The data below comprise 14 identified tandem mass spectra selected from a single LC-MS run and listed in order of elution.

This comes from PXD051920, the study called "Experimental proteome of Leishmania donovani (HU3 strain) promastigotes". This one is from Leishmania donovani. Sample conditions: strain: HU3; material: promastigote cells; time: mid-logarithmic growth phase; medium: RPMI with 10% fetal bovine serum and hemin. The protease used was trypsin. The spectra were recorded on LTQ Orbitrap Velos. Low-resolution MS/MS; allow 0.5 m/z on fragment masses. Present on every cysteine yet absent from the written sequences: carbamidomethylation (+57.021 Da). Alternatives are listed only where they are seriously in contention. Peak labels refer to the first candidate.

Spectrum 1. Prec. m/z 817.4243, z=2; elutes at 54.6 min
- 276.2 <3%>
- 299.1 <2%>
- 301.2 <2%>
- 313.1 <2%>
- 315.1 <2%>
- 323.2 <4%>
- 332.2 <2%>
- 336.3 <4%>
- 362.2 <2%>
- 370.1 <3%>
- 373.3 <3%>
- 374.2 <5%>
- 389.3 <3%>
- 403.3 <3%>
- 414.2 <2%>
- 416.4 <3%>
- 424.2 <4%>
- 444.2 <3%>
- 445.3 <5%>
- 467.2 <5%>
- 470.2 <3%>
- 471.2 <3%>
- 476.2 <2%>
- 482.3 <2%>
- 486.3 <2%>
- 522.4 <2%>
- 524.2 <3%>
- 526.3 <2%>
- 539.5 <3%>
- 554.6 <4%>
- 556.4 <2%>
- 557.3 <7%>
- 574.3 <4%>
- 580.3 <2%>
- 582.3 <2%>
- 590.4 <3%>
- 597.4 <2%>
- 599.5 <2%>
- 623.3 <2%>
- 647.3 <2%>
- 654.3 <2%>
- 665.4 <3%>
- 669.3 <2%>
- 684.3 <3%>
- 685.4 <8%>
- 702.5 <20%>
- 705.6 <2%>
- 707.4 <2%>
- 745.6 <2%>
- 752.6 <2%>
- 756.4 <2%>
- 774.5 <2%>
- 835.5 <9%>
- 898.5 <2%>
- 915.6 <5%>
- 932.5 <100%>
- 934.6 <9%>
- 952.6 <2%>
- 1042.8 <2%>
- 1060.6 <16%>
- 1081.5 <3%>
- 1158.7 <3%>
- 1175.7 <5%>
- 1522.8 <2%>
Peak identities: 276.2: y2, 522.4: y4, 707.4: y6, 835.5: y8, 932.5: y9, 1060.6: y10, 1175.7: y11, 574.3: b6, 702.5: b7, 1158.7: y11-NH3, 557.3: b6-NH3, 684.3: b7-H2O, 685.4: b7-NH3
Suggested sequence: LSGSNDKPGAGQFVTR, 90%
Molecular formula: C69H112N22O24
Theoretical neutral mass: 1632.8220 Da
Intensity explained: 56%
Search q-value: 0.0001
Neutral mass: 1632.834 Da

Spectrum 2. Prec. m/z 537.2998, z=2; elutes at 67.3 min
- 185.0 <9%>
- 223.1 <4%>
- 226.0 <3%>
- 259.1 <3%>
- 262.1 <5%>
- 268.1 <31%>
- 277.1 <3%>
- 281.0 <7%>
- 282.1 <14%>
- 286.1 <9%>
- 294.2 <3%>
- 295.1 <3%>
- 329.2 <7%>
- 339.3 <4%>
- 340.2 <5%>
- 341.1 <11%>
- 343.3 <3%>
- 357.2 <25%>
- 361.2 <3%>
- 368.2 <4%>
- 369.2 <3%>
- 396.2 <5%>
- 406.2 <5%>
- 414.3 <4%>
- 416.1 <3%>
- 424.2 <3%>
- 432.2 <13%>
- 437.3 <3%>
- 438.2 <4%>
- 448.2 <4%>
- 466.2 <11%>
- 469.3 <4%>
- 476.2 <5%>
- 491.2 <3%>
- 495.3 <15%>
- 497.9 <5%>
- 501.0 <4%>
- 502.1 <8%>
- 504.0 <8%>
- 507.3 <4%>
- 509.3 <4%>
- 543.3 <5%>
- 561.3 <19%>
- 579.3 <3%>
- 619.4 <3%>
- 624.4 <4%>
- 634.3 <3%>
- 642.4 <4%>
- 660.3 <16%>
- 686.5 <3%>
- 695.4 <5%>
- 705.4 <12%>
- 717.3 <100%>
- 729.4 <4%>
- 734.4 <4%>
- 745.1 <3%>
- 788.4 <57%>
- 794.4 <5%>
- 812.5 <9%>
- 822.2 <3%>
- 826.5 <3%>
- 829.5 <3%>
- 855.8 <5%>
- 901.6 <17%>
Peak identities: 262.1: y2, 361.2: y3, 432.2: y4, 561.3: y5, 660.3: y6, 717.3: y7, 788.4: y8, 901.6: y9, 502.1: y10 2+, 286.1: b3, 357.2: b4, 812.5: b9, 343.3: y3-H2O, 543.3: y5-H2O, 268.1: b3-H2O, 339.3: b4-H2O, 396.2: b5-H2O, 495.3: b6-H2O, 624.4: b7-H2O, 695.4: b8-H2O, 794.4: b9-H2O, 329.2: a4
Suggested sequence: ATIAGVEAVDK, 99%
Molecular formula: C46H80N12O17
Theoretical neutral mass: 1072.5764 Da
Intensity explained: 65%
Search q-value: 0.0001
Neutral mass: 1072.585 Da

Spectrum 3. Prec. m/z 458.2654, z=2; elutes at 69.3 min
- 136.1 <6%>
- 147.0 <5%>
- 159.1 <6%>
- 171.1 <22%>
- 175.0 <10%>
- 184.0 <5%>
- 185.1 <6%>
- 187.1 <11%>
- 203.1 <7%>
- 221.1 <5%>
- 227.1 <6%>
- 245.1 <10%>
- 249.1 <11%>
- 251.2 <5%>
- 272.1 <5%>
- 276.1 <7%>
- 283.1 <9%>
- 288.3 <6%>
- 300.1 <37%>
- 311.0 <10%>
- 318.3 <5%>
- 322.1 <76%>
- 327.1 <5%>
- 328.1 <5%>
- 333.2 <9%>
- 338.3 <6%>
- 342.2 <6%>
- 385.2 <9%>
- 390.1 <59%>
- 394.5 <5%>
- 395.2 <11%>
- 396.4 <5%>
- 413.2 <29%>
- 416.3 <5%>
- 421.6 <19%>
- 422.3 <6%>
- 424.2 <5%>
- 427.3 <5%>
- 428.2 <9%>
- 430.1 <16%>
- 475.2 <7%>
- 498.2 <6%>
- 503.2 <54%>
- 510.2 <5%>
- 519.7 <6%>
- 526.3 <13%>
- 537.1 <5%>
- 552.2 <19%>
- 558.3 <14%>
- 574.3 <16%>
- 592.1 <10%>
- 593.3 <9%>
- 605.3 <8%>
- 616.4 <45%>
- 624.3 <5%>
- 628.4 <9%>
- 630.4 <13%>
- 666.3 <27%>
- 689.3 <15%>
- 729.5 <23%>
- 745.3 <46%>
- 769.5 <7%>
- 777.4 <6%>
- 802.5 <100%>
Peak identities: 147.0: y1, 276.1: y2, 333.2: y3, 390.1: y4, 503.2: y5, 616.4: y6, 745.3: y7, 802.5: y8, 171.1: b2, 300.1: b3, 413.2: b4, 526.3: b5, 769.5: b8, 395.2: b4-H2O, 272.1: a3, 385.2: a4
Suggested sequence: IGELLGGEK, 99%
Molecular formula: C40H70N10O14
Theoretical neutral mass: 914.5073 Da
Intensity explained: 48%
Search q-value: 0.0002
Taxon: Leishmania donovani
Neutral mass: 914.516 Da

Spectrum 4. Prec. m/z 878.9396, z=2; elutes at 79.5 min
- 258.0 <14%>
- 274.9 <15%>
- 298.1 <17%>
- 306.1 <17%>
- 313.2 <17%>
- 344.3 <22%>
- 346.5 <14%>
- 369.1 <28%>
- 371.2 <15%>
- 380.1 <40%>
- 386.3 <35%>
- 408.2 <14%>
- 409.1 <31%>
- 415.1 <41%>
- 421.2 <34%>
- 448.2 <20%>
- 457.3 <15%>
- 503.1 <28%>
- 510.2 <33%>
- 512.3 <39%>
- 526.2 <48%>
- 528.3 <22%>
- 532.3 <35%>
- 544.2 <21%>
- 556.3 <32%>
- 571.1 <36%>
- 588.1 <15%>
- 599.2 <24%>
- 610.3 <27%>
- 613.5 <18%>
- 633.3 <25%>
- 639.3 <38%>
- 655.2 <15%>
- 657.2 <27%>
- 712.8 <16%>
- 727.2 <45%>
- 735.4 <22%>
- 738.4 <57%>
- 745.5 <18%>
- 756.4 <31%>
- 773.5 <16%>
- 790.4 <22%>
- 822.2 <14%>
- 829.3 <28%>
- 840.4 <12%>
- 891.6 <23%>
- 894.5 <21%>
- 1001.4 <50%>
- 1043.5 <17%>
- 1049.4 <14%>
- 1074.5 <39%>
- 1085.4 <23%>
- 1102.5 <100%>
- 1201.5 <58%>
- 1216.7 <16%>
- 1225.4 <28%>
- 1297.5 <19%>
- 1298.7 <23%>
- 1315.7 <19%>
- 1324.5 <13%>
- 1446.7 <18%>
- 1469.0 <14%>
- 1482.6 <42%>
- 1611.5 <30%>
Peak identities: 532.3: y4, 1001.4: y8, 1102.5: y9, 1201.5: y10, 556.3: b5, 756.4: b7, 613.5: b11 2+, 1482.6: b13, 1085.4: y9-NH3, 738.4: b7-H2O, 528.3: a5
Suggested sequence: IDDVIVTKPDEEQQQ, 99%
Molecular formula: C74H121N19O30
Theoretical neutral mass: 1755.8527 Da
Intensity explained: 27%
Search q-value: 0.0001
Taxon: Leishmania donovani
Neutral mass: 1755.865 Da

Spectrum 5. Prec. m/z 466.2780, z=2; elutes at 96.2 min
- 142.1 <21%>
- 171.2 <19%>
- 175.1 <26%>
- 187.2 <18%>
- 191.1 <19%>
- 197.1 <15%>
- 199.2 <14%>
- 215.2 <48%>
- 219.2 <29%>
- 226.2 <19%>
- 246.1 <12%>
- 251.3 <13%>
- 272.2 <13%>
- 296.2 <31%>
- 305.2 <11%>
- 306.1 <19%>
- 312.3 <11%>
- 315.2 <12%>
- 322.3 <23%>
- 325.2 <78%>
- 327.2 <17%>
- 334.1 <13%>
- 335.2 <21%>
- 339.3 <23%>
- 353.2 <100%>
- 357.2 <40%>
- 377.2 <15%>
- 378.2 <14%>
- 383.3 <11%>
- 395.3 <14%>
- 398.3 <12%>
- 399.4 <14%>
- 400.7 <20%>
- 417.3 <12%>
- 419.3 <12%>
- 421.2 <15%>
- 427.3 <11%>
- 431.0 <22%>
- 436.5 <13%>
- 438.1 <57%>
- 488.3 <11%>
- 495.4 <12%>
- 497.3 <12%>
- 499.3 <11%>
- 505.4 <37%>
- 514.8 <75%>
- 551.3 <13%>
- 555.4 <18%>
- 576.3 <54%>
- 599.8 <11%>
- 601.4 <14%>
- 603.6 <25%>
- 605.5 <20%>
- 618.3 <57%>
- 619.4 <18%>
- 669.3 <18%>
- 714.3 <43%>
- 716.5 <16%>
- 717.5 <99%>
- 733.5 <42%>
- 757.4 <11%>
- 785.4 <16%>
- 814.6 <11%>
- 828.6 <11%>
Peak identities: 175.1: y1, 306.1: y2, 377.2: y3, 505.4: y4, 618.3: y5, 717.5: y6, 215.2: b2, 427.3: b4, 555.4: b5, 757.4: b7, 197.1: b2-H2O, 296.2: b3-H2O, 187.2: a2, 619.4: y5 iso1
Suggested sequence: ITVLQAMR, 99%
Molecular formula: C40H74N12O11S
Theoretical neutral mass: 930.5321 Da
Intensity explained: 27%
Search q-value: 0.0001
Neutral mass: 930.541 Da

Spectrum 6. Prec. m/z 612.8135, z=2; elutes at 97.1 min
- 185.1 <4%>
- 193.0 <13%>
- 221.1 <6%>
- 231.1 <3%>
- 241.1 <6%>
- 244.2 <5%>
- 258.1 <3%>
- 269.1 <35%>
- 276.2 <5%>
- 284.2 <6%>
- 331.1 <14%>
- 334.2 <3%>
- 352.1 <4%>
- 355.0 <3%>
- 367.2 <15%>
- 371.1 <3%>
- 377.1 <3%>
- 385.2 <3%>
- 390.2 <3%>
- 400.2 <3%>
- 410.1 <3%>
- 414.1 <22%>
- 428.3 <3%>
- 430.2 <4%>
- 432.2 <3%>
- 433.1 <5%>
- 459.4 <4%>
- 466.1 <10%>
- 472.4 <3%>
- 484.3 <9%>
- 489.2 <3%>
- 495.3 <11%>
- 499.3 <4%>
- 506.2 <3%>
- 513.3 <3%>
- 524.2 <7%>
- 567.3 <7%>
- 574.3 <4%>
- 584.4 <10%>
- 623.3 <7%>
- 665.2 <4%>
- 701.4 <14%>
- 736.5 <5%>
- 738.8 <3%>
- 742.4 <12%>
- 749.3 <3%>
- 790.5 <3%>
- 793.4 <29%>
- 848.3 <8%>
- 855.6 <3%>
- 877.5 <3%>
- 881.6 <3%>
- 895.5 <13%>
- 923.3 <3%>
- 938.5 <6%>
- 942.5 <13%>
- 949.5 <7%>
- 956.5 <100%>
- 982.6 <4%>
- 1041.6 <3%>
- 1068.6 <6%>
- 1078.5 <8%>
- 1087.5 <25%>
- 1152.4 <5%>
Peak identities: 276.2: y2, 377.1: y3, 524.2: y4, 623.3: y5, 736.5: y6, 793.4: y7, 956.5: y8, 1087.5: y9, 269.1: b2, 432.2: b3, 489.2: b4, 701.4: b6, 848.3: b7, 949.5: b8, 1078.5: b9, 258.1: y2-H2O, 506.2: y4-H2O, 938.5: y8-H2O, 414.1: b3-H2O, 241.1: a2
Suggested sequence: HMYGIVFTEK, 99%
Molecular formula: C57H85N13O15S
Theoretical neutral mass: 1223.6009 Da
Intensity explained: 54%
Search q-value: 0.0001
Neutral mass: 1223.612 Da

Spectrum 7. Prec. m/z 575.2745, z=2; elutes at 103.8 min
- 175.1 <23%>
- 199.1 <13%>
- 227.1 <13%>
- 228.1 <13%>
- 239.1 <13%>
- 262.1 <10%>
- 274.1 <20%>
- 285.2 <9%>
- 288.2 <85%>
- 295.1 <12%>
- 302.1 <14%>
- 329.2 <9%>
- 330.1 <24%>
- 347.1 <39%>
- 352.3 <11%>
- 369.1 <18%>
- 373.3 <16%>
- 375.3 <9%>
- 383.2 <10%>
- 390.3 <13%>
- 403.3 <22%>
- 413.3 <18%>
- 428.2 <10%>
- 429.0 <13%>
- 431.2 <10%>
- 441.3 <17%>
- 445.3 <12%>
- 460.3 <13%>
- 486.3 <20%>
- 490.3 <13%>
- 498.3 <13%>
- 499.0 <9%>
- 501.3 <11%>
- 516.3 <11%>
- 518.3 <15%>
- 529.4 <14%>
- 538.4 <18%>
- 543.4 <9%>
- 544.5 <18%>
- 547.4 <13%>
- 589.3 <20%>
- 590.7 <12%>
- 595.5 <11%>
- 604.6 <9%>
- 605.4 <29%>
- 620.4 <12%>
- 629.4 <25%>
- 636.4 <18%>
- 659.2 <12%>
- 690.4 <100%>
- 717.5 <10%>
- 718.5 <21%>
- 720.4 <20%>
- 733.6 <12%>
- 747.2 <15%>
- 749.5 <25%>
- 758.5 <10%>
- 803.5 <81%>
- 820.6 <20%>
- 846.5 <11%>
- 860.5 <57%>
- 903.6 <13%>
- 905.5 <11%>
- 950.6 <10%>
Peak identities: 175.1: y1, 274.1: y2, 403.3: y3, 518.3: y4, 589.3: y5, 295.1: y5 2+, 690.4: y6, 803.5: y7, 347.1: b2, 460.3: b3, 747.2: b6, 329.2: b2-H2O
Suggested sequence: WCITADEVR, 99%
Molecular formula: C49H76N14O16S
Theoretical neutral mass: 1148.5284 Da
Intensity explained: 30%
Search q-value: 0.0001
Neutral mass: 1148.534 Da

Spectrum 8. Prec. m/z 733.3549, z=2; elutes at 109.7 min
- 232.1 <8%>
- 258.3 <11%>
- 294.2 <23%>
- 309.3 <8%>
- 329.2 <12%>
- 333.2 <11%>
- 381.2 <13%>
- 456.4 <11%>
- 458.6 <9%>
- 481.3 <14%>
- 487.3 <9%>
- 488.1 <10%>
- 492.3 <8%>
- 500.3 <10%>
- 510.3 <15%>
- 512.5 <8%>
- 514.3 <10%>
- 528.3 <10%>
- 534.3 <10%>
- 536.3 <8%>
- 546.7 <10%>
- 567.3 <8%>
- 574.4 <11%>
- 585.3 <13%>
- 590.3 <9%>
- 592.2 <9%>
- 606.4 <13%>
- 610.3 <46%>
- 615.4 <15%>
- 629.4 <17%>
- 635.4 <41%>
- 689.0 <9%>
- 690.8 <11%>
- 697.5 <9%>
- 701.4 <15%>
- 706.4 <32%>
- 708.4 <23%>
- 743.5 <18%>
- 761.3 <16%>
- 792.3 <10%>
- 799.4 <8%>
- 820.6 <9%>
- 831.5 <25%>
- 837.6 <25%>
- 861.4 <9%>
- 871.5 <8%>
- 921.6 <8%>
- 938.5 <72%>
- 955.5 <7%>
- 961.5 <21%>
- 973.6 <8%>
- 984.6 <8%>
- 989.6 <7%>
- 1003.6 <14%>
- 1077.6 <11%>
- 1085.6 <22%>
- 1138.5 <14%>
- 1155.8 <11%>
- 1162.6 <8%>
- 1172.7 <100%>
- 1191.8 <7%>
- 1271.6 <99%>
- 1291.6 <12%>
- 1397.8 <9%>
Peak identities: 534.3: y4, 635.4: y5, 706.4: y6, 837.6: y7, 938.5: y8, 1085.6: y9, 1172.7: y10, 1271.6: y11, 294.2: b3, 381.2: b4, 528.3: b5, 629.4: b6, 831.5: b8, 1162.6: b11, 1291.6: b12, 510.3: b5-H2O, 500.3: a5
Suggested sequence: GHVSFTMATMVER, 99%
Molecular formula: C62H100N18O19S2
Theoretical neutral mass: 1464.6854 Da
Intensity explained: 50%
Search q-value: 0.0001
Neutral mass: 1464.695 Da

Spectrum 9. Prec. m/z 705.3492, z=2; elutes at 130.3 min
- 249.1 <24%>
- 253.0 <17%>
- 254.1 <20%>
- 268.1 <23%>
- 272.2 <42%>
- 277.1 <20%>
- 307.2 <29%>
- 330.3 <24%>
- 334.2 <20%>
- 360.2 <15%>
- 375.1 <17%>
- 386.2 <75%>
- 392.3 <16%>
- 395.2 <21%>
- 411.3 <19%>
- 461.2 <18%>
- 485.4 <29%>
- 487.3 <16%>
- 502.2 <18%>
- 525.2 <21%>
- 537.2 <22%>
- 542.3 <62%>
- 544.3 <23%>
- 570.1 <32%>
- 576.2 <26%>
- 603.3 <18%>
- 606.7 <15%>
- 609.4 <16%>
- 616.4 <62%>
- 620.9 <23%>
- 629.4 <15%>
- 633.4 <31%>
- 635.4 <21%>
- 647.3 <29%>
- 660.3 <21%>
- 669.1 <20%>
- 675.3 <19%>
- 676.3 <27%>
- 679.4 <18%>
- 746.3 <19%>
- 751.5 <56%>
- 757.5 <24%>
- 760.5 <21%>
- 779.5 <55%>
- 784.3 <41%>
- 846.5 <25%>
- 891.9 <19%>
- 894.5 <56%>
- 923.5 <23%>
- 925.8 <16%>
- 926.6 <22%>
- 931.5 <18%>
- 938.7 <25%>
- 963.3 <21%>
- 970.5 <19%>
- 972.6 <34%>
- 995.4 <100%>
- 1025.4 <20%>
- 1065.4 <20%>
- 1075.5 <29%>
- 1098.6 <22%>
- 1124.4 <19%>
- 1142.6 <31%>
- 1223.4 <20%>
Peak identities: 272.2: y2, 386.2: y3, 485.4: y4, 616.4: y5, 779.5: y6, 894.5: y7, 995.4: y8, 1142.6: y9, 268.1: b3, 603.3: a6
Suggested sequence: APVFTDYMVNPR, 99%
Molecular formula: C64H96N16O18S
Theoretical neutral mass: 1408.6809 Da
Intensity explained: 28%
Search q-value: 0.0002
Neutral mass: 1408.684 Da

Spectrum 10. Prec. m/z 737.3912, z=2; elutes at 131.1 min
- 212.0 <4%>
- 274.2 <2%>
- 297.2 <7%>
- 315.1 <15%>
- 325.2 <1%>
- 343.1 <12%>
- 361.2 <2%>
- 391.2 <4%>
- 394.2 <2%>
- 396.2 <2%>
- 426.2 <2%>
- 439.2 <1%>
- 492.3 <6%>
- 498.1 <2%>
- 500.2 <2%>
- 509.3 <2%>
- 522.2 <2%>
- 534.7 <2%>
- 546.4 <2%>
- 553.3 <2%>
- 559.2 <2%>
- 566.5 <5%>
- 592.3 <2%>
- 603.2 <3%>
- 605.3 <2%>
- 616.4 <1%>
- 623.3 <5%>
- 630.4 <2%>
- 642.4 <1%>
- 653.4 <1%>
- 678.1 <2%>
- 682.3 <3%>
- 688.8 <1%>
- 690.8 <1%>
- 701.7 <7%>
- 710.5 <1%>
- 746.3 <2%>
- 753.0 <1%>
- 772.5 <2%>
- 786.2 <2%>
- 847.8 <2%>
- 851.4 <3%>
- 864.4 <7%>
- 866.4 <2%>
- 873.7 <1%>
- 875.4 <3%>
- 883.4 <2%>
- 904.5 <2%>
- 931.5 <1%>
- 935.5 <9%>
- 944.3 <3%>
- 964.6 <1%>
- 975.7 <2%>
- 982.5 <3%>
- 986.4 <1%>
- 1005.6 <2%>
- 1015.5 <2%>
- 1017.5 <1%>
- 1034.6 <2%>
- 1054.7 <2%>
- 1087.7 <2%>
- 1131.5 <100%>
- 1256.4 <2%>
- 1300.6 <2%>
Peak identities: 391.2: y3, 492.3: y4, 623.3: y5, 864.4: y7, 935.5: y8, 1034.6: y9, 1131.5: y10, 566.5: y10 2+, 343.1: b4, 851.4: b9, 982.5: b10, 212.0: b3-H2O, 592.3: b7-H2O, 315.1: a4
Suggested sequence: ATGIPVAQLMTSER, 99%
Molecular formula: C62H108N18O21S
Theoretical neutral mass: 1472.7657 Da
Intensity explained: 64%
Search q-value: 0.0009
Neutral mass: 1472.768 Da

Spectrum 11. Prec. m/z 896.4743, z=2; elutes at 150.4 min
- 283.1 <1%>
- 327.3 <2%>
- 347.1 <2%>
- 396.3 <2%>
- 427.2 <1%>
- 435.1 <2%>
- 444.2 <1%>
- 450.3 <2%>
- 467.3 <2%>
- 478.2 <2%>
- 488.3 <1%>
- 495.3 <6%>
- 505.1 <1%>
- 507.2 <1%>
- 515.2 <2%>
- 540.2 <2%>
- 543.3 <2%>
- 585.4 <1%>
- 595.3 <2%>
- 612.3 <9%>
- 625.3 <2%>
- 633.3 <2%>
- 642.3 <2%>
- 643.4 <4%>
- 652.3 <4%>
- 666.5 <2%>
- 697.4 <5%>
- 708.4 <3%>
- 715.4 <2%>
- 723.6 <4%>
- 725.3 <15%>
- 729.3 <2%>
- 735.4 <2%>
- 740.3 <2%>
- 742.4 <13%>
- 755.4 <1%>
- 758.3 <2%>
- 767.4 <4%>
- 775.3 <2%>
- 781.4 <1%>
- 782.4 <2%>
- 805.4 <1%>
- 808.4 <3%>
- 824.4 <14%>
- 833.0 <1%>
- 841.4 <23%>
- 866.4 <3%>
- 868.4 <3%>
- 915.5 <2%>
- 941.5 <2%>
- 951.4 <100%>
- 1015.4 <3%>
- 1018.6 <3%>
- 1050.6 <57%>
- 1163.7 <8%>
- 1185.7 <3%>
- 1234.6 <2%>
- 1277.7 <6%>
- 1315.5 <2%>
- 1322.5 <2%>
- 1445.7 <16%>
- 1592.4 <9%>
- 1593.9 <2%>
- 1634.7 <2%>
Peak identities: 652.3: y6, 767.4: y7, 951.4: y9, 1050.6: y10, 1163.7: y11, 1277.7: y12, 1445.7: y14, 723.6: y14 2+, 347.1: b3, 444.2: b4, 515.2: b5, 742.4: b7, 841.4: b8, 467.3: y9-H2O 2+, 612.3: b6-NH3, 725.3: b7-NH3, 824.4: b8-NH3
Suggested sequence: AQFPANIVPSDSVTFAK, 99%
Molecular formula: C82H126N20O25
Theoretical neutral mass: 1790.9203 Da
Intensity explained: 72%
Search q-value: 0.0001
Neutral mass: 1790.934 Da

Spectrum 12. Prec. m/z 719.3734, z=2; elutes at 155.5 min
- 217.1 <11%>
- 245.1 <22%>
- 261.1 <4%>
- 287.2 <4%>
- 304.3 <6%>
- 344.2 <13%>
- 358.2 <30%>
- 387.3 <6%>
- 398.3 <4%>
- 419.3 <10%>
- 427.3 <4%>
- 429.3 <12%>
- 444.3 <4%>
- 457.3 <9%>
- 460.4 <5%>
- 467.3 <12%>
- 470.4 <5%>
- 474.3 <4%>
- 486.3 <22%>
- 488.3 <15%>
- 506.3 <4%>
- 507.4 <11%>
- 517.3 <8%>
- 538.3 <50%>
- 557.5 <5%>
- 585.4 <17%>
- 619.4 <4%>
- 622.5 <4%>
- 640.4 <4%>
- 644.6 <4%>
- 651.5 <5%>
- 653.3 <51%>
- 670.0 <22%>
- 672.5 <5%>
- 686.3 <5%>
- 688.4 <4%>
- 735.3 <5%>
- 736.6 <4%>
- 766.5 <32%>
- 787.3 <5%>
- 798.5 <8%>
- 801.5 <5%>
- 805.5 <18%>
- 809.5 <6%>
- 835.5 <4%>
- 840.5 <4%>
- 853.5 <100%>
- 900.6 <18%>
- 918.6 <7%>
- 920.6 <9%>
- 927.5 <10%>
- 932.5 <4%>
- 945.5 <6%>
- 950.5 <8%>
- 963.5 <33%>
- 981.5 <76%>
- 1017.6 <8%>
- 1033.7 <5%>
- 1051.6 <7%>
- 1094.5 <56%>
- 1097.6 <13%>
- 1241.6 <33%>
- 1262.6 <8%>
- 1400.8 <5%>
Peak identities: 304.3: y2, 467.3: y3, 538.3: y4, 653.3: y5, 766.5: y6, 853.5: y7, 427.3: y7 2+, 981.5: y8, 1094.5: y9, 1241.6: y10, 670.0: y11 2+, 344.2: b3, 457.3: b4, 585.4: b5, 672.5: b6, 900.6: b8, 287.2: y2-NH3, 835.5: y7-H2O, 429.3: a4, 557.5: a5
Suggested sequence: VPFLQSLDAYER, 99%
Molecular formula: C66H100N16O20
Theoretical neutral mass: 1436.7300 Da
Intensity explained: 59%
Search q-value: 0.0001
Neutral mass: 1436.732 Da

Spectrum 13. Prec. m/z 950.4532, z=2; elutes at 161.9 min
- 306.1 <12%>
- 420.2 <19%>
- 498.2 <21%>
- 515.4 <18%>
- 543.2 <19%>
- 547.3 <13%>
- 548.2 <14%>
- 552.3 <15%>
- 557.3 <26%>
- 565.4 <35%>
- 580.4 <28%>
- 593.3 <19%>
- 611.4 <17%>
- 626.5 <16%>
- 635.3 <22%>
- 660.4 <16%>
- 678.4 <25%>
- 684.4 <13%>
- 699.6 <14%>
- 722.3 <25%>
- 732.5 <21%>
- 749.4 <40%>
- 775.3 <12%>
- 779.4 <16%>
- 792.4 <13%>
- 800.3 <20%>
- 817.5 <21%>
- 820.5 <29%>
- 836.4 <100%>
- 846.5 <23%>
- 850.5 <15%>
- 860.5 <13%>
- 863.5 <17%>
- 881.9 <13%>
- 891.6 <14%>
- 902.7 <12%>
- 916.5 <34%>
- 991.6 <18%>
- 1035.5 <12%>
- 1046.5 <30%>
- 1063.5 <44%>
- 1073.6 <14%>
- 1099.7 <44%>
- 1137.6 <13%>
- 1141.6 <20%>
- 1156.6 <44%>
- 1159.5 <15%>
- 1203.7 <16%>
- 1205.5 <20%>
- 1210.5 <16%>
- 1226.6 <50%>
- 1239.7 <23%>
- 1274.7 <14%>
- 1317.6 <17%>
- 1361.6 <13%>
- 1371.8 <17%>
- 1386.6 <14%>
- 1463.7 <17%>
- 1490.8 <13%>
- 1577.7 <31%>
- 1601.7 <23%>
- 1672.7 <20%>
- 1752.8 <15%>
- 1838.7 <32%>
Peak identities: 306.1: y2, 565.4: y4, 678.4: y5, 749.4: y6, 836.4: y7, 1063.5: y9, 1226.6: y10, 1386.6: y11, 1601.7: y13, 1672.7: y14, 1463.7: b13, 420.2: y3-NH3, 547.3: y4-H2O, 548.2: y4-NH3, 660.4: y5-H2O, 820.5: b7-NH3, 1046.5: b9-H2O, 1205.5: b11-NH3, 1317.6: b12-H2O, 1577.7: b14-NH3
Suggested sequence: NIANTCYLNSALQMMR, 99%
Molecular formula: C78H130N24O25S3
Theoretical neutral mass: 1898.8801 Da
Intensity explained: 41%
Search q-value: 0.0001
Neutral mass: 1898.892 Da

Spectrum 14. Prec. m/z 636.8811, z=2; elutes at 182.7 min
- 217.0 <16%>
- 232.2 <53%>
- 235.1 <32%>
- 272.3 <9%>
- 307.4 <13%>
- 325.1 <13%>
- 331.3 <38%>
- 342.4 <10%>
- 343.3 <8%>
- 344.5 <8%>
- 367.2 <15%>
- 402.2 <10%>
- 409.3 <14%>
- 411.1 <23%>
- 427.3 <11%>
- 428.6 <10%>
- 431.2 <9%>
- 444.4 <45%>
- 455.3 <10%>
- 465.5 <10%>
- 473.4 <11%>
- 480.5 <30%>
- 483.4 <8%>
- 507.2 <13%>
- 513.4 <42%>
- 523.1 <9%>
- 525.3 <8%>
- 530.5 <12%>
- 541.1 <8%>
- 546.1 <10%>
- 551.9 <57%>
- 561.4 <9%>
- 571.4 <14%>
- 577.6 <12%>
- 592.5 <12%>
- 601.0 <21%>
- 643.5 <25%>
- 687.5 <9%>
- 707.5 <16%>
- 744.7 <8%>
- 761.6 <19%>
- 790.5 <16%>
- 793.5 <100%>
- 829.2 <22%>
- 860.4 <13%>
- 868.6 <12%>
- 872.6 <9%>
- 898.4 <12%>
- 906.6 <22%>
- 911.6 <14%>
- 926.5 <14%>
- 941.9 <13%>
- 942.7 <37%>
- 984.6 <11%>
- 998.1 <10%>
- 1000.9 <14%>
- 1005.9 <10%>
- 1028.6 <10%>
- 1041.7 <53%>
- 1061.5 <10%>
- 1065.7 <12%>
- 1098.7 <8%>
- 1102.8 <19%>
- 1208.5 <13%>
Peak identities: 232.2: y2, 331.3: y3, 444.4: y4, 793.5: y6, 906.6: y7, 1102.8: y9, 551.9: y9 2+, 367.2: b4, 480.5: b5, 643.5: b6, 942.7: b8, 1041.7: b9, 1098.7: b10, 427.3: y4-NH3
Suggested sequence: GLPVLYWLVGR, 99%
Molecular formula: C63H97N15O13
Theoretical neutral mass: 1271.7390 Da
Intensity explained: 44%
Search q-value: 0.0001
Taxon: Leishmania donovani
Neutral mass: 1271.748 Da